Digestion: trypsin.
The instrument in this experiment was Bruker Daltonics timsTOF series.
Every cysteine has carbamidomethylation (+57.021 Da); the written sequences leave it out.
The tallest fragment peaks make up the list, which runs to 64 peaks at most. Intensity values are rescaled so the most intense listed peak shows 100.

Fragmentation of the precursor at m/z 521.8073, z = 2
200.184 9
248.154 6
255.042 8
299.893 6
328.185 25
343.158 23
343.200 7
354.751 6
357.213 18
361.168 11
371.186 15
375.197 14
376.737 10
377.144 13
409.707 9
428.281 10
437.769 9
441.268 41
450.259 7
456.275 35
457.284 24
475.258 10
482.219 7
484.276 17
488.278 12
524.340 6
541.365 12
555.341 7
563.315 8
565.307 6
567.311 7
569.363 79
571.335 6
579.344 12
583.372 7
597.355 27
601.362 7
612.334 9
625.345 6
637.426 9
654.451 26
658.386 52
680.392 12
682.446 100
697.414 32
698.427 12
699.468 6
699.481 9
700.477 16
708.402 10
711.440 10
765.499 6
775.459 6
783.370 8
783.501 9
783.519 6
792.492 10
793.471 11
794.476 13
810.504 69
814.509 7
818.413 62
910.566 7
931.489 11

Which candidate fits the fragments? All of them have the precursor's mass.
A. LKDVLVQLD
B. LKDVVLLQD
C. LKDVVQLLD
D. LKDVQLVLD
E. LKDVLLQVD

Answer: E
Tally of matched b and y ions: 3 for A, 4 for B, 4 for C, 3 for D and 6 for E.

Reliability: 98%
Peak identities: 682.45 b6 | 569.36 b5 | 810.50 b7 | 441.27 internal-DVLL | 456.28 b4 | 654.45 a6 | 328.19 internal-DVL | 343.16 y3-H2O | 357.21 b3 | 541.37 a5 | 361.17 y3 | 793.47 b7-NH3 | 428.28 a4 | 792.49 b7-H2O